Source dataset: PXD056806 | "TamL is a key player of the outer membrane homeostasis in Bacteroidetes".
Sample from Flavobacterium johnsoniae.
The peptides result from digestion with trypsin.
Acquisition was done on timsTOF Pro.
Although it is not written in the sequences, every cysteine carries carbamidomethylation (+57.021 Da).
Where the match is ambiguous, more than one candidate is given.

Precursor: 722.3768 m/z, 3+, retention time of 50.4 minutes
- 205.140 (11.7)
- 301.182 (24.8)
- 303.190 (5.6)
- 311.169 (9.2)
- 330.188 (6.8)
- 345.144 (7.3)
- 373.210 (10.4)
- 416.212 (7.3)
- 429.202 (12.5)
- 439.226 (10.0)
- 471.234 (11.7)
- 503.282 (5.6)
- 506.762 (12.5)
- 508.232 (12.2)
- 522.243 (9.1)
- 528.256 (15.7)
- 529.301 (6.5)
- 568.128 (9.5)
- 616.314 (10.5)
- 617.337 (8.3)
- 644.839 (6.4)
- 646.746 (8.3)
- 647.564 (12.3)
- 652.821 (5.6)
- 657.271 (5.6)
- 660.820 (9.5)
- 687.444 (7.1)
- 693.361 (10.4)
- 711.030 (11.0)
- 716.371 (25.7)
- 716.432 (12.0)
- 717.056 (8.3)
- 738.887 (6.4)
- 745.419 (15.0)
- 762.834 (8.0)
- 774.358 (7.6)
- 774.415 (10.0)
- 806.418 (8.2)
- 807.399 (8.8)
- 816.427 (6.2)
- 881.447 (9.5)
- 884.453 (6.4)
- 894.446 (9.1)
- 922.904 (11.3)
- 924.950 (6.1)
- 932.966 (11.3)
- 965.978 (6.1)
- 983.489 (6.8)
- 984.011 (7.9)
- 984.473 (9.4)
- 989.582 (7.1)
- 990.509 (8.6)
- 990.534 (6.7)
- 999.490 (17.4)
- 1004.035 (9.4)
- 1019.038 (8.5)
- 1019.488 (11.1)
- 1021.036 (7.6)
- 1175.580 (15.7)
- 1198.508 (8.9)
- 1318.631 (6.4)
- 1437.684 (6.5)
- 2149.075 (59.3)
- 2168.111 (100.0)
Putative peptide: KAESLYNALDESVKNTTPGK
P(correct): 0.99
Elemental formula: C93H153N25O34
Matched intensity: 24%
Residues whose order the peaks leave open: K1-A2, E3-S4, Y6-N7, D10-V13, P18-K20
Identified fragments: [(301.182, "y3"), (311.169, "b3-H2O"), (373.210, "y7(2+)"), (416.212, "b4"), (439.226, "b8(2+)"), (503.282, "y5"), (529.301, "b5"), (617.337, "y6"), (644.839, "y12(2+)"), (716.371, "p-H2O(3+)"), (745.419, "y7"), (806.418, "b7"), (932.966, "b17(2+)"), (983.489, "y18(2+)"), (990.534, "b9"), (1175.580, "y11")]